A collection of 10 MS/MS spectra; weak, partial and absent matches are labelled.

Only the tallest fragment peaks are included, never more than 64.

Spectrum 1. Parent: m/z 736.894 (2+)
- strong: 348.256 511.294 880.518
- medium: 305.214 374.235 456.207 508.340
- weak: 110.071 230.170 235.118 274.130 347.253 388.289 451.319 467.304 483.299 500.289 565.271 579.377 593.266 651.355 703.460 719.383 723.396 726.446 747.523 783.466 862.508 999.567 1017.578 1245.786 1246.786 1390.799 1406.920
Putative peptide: [+304.2071]-C[+45.9877]HPGFAGK[+304.2071] with an M+2 precursor
Conf.: 90%
Source protein: Nephronectin (Npnt, Q91V88)
Residues: 77-84
Matched peaks: 880.518: y6 | 305.214: intact tag | 508.340: y2 | 783.466: y5 | 579.377: y3 | 451.319: y1 | 1017.578: y7 | 726.446: y4 | 110.071: Imm-H

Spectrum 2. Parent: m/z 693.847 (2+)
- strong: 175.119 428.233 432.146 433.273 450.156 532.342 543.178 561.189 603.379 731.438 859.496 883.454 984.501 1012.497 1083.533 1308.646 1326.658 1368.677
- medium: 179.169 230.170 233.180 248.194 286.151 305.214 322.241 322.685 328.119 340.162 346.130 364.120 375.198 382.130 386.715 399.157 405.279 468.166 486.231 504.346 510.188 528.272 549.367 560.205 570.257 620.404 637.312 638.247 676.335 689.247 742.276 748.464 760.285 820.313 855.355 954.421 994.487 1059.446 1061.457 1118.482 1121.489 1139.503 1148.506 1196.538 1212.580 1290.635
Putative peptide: [+304.2071]-QVAQQEAER and an aluminium ion in place of three protons (+23.958 Da), position not fixed by the fragments
Conf.: 90%
Source protein: Prohibitin 1 (Phb1, P67778)
Residues: 187-195
Matched peaks: 433.273: b1 | 731.438: b4 | 1012.497: b6 | 603.379: b3 | 532.342: b2 | 1083.533: b7 | 175.119: y1 | 984.501: a6 | 859.496: b5 | 954.421: y8 | 855.355: y7 | 305.214: intact tag | 638.247: y5-H2O | 504.346: a2 | 510.188: y4-H2O | 375.198: y3 | 405.279: a1 | 994.487: b6-H2O | 286.151: y2-H2O | 1212.580: b8

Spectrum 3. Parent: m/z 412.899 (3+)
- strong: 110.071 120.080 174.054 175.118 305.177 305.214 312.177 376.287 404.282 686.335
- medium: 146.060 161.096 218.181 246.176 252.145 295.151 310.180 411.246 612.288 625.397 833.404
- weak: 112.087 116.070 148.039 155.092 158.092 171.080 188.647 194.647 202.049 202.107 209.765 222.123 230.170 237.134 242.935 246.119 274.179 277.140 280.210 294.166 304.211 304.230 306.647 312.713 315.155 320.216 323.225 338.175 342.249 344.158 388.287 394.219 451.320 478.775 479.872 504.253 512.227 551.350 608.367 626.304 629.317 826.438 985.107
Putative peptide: [+304.2071]-VFGW[+31.9898]VHR
Conf.: 90%
Share of listed intensity explained: 65%
Bond coverage: 6 of 6
Source protein: Asparagine--tRNA ligase, cytoplasmic (Nars1, Q8BP47)
Residues: 141-147
Matched peaks: 120.080: Imm-F | 404.282: b1 | 175.118: y1 | 305.214: intact tag | 312.177: y2 | 376.287: a1 | 110.071: Imm-H | 686.335: y5 | 411.246: y3 | 612.288: y4-NH3 | 833.404: y6 | 295.151: y2-NH3 | 551.350: b2 | 158.092: y1-NH3 | 826.438: b4 | 306.647: y4-NH3++ | 237.134: int VH | 608.367: b3 | 629.317: y4 | 394.219: y3-NH3 | 294.166: y2-H2O | 112.087: Imm-R-NH3 | 512.227: int GW[+31.9898]VH

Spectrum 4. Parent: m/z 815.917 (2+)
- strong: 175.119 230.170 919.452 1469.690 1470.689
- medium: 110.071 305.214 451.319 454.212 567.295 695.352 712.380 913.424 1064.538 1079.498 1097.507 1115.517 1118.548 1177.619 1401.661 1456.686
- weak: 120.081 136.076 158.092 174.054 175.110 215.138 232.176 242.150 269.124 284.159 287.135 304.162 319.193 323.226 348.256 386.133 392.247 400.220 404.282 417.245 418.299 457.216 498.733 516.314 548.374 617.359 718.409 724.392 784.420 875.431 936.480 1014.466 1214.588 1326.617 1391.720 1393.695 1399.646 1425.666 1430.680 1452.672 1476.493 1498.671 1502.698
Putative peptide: [+304.2071]-C[+45.9877]LQW[+31.9898]TTVIER
Conf.: 40%
Matched peaks: 175.119: y1 | 919.452: y7-NH3 | 305.214: intact tag | 1097.507: b6-H2O | 695.352: b3 | 454.212: b1 | 913.424: b4 | 567.295: b2 | 1115.517: b6 | 1177.619: y9 | 1064.538: y8 | 1214.588: b7 | 516.314: y4 | 617.359: y5 | 304.162: y2 | 417.245: y3 | 718.409: y6 | 936.480: y7 | 287.135: y2-NH3 | 158.092: y1-NH3 | 400.220: y3-NH3 | 242.150: int LQ | 1014.466: b5

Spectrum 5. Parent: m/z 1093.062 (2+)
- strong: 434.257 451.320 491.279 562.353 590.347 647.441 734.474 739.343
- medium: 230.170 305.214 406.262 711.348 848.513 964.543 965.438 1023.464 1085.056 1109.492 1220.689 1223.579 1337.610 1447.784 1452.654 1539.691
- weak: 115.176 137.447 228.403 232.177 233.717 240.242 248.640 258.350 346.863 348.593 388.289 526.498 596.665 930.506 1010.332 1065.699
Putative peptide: [+304.2071]-EGVC[+45.9877]PEGSIDNSPVK[+304.2071]
Conf.: 90%
Matched peaks: 451.320: y1 | 647.441: y3 | 590.347: b3 | 739.343: b4 | 434.257: b1 | 491.279: b2 | 562.353: a3 | 734.474: y4 | 848.513: y5 | 305.214: intact tag | 965.438: b6 | 406.262: a1 | 1220.689: y9 | 1337.610: b10 | 711.348: a4 | 1109.492: b8

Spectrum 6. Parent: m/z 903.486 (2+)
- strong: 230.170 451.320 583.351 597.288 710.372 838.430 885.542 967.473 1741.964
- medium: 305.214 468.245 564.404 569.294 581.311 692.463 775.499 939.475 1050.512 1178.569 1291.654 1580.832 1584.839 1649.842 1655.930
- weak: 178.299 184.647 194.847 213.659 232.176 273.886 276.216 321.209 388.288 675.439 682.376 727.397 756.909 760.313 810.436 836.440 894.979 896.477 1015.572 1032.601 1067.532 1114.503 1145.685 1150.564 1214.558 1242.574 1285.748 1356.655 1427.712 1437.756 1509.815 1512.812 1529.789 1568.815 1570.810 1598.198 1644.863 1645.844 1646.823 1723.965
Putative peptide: [+304.2071]-M[+31.9898]ELQEM[+15.9949]QLK[+304.2071]
Conf.: 90%
Share of listed intensity explained: 48%
Bond coverage: 8 of 8
Source protein: Tropomyosin beta chain (Tpm2, P58774)
Residues: 141-149
Matched peaks: 967.473: b5 | 451.320: y1 | 597.288: b2 | 838.430: b4 | 710.372: b3 | 1178.569: b7-CH4SO | 305.214: intact tag | 1050.512: b6-CH4SO | 564.404: y2 | 775.499: y4-CH4SO | 468.245: b1 | 569.294: a2 | 692.463: y3 | 1291.654: b8-CH4SO | 939.475: a5 | 1032.601: y6-CH4SO | 682.376: a3 | 1114.503: b6 | 1242.574: b7 | 810.436: a4 | 1145.685: y7-CH4SO | 675.439: y3-NH3 | 894.979: precursor-NH3++

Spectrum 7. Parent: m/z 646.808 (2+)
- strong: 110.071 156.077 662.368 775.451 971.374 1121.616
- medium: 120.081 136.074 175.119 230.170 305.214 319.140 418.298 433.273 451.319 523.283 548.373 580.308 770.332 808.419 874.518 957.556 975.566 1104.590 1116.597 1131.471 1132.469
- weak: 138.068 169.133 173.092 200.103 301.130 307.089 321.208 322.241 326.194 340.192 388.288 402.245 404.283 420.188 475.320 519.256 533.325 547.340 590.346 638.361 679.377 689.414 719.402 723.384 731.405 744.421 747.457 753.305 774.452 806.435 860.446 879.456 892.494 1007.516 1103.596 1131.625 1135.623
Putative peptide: [+304.2071]-W[+31.9898]PVSYC[+45.9877]R
Conf.: 40%
Matched peaks: 136.074: Imm-Y | 175.119: y1 | 305.214: intact tag | 770.332: y6 | 523.283: b1 | 307.089: y2-NH3 | 719.402: b3 | 753.305: y6-NH3 | 806.435: b4

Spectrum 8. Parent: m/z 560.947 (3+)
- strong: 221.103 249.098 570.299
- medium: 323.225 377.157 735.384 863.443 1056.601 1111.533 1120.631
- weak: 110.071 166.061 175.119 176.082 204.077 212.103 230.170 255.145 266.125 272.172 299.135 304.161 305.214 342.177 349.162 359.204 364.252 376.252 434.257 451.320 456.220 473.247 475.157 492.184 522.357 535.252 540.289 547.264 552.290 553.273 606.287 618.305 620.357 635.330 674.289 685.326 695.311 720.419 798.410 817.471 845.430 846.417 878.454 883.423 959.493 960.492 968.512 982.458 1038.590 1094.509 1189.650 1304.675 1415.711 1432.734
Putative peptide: [+304.2071]-EHQD[-18.0106]SLDPNSPR
Conf.: 60%
Competing matches: [+304.2071]-EHQDS[-18.0106]LDPNSPR (30%)
The peaks do not settle the modification site.
Source protein: Cytochrome P450 2F2 (Cyp2f2, P33267)
Residues: 251-262
Matched peaks for the first candidate: 570.299: y5 | 1111.533: b7 | 553.273: y5-NH3 | 1094.509: b7-NH3 | 883.423: b5 | 255.145: y2-NH3 | 110.071: Imm-H | 272.172: y2 | 175.119: y1 | 685.326: y6 | 473.247: y4 | 359.204: y3 | 299.135: int PNS | 305.214: intact tag | 342.177: y3-NH3 | 547.264: b7-H2O++ | 798.410: y7 | 456.220: y4-NH3 | 552.290: y5-H2O | 982.458: y9 | 434.257: b1

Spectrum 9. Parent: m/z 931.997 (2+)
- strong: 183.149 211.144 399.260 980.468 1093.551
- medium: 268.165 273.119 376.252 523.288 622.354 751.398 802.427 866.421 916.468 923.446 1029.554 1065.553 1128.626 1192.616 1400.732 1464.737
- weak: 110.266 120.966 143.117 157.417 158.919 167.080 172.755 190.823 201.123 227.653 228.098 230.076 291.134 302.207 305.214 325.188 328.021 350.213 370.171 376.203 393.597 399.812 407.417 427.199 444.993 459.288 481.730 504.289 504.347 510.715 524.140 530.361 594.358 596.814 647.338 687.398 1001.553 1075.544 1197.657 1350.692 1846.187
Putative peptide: [+304.2071]-AM[+15.9949]VEN[+0.9840]GGLVTGNPLGI
Conf.: 99%
Share of listed intensity explained: 83%
Bond coverage: 12 of 15
Source protein: Very long-chain specific acyl-CoA dehydrogenase, mitochondrial (Acadvl, P50544)
Residues: 641-656
Matched peaks: 980.468: b7 | 1093.551: b8 | 183.149: int PL-CO | 399.260: y4 | 211.144: int PL | 1029.554: b8-CH4SO | 923.446: b6 | 1192.616: b9 | 376.252: b1 | 802.427: b5-CH4SO | 916.468: b7-CH4SO | 268.165: int PLG | 622.354: b3 | 1464.737: b12 | 751.398: b4 | 1128.626: b9-CH4SO | 523.288: b2 | 866.421: b5 | 273.119: int TGN | 1065.553: a8 | 1400.732: b12-CH4SO | 459.288: b2-CH4SO | 1075.544: b8-H2O | 302.207: y3 | 594.358: a3 | 325.188: int NPL | 687.398: b4-CH4SO | 230.076: int N[+0.9840]GG | 201.123: int VT | 1350.692: b11 | 370.171: int TGNP | 305.214: intact tag

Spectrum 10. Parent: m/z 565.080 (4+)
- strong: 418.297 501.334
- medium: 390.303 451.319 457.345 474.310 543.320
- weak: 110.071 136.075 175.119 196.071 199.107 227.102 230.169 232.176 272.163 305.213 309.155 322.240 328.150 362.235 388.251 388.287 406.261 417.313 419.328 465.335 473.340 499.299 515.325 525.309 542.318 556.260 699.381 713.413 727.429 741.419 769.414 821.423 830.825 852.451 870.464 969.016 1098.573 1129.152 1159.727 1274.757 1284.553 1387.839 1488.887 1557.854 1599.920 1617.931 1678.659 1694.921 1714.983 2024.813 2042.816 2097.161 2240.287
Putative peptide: none found

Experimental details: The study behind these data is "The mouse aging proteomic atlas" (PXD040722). The sample derives from Mus musculus. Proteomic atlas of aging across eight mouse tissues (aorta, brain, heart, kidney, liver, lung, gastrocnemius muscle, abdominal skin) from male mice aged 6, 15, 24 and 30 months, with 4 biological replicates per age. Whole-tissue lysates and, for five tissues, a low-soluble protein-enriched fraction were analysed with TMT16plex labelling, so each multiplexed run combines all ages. The peptides come from proteins digested with trypsin. Acquisition was done on Orbitrap Fusion Lumos.